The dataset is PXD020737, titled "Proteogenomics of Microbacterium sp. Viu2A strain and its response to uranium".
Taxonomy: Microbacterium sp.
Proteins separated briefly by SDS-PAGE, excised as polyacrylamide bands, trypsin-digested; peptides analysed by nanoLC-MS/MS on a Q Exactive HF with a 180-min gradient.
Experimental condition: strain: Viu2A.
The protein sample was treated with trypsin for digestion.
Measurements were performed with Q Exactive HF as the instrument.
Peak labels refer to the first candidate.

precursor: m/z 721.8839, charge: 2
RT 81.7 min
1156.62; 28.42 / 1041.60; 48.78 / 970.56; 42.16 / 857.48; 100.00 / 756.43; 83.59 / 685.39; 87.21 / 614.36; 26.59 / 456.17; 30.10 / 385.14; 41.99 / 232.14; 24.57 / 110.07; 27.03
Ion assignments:
ion	m/z
y6	614.36
y7	685.39
y8	756.43
y9	857.48
y10	970.56
y11	1041.60
y12	1156.62
b4-NH3	385.14
b5-NH3	456.17
Assignment: QSADALTAAAASLRP
Est. probability: 99%
Next best: none found
Molecular formula: C60H103N19O22; Precursor error: +0.5 ppm; Precursor neutral mass: 1441.753 Da; Residues the ladder does not order: Q1-A3, A10-P15